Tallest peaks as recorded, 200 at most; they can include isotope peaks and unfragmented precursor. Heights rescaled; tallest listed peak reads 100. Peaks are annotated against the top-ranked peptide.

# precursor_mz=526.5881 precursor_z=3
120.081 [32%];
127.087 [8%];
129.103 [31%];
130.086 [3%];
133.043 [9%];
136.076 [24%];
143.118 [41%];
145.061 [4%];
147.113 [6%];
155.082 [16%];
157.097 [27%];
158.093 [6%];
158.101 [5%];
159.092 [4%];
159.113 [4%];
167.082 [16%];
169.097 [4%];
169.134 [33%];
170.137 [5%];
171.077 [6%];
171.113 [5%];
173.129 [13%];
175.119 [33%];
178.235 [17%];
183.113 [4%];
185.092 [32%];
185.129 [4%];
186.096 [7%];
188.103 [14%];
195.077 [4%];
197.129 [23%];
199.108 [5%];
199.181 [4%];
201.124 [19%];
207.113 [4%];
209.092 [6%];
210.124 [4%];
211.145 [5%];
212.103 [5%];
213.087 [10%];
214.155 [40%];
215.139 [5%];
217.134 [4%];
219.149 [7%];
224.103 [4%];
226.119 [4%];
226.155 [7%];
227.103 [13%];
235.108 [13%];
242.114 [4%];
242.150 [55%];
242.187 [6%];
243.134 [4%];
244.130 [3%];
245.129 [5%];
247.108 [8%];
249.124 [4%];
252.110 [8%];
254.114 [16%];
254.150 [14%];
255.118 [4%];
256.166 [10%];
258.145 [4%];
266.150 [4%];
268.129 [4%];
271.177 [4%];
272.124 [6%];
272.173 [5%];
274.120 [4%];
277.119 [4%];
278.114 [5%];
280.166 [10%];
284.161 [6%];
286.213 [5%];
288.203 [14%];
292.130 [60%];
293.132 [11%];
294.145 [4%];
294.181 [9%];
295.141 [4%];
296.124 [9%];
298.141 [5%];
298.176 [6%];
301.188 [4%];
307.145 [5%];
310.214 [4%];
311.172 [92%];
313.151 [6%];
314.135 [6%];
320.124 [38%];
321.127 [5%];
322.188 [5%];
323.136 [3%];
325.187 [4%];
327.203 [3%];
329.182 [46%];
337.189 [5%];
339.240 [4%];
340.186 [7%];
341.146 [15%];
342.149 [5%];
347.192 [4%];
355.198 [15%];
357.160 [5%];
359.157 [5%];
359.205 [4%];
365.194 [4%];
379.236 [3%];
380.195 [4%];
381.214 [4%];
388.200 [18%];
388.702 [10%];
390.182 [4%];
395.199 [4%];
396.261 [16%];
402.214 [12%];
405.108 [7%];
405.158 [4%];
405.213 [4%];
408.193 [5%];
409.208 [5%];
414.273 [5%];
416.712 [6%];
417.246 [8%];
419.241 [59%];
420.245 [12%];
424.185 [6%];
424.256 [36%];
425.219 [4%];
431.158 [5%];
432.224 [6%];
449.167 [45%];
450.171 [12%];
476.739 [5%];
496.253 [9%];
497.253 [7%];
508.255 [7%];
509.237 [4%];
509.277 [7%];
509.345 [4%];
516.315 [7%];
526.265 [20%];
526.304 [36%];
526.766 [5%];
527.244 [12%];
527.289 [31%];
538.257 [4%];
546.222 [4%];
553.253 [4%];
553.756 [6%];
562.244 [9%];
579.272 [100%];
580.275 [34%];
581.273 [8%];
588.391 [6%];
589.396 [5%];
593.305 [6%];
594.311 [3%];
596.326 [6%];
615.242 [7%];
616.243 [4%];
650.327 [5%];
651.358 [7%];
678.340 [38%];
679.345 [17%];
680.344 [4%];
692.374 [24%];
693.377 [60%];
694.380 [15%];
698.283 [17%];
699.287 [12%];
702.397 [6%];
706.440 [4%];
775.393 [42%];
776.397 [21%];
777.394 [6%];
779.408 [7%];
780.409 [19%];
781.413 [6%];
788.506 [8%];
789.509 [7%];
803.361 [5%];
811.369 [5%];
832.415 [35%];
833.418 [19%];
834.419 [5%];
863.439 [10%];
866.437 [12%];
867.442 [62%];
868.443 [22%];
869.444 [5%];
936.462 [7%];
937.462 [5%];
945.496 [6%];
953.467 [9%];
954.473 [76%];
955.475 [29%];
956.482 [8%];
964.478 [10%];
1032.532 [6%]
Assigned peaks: immonium F (120.08); immonium C(cam) (133.04); a1 (145.06); y1-NH3 (158.09); y1 (175.12); y3^2 (210.12); GPV internal (254.15); SLG internal (258.15); PSL-H2O internal (280.17); a2 (292.13); a2+i (293.13); EPS-H2O internal (296.12); PSL internal (298.18); EPS internal (314.14); b2 (320.12); b2+i (321.13); y2 (322.19); PSLG internal (355.20); PVC(+57.02) internal (357.16); y6^2 (388.20); y6^2+i (388.70); y3-NH3 (402.21); C(+57.02)PF internal (405.16); y7-NH3^2 (408.19); y7^2 (416.71); y3 (419.24); y3+i (420.25); b3-H2O (431.16); b3 (449.17); b3+i (450.17); y9-NH3^2 (508.26); b4 (546.22); y4-NH3 (562.24); y4 (579.27); y4+i (580.28); y4+2i (581.27); b5-H2O (615.24); b5-H2O+i (616.24); y5 (678.34); y5+i (679.35); y5+2i (680.34); y6 (775.39); y6+i (776.40); y6+2i (777.39); b7 (803.36); y7 (832.42); y7+i (833.42); y7+2i (834.42); y8 (945.50); y9 (1032.53)
Shortlist:
#1 (+57.02)-DFEPSLGPVC(+57.02)PFR | 70%
#2 something else | 30%

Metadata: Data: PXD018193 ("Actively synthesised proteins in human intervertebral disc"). Taxon: Homo sapiens. The digesting enzyme was trypsin. Acquisition: HCD on Orbitrap Fusion Lumos.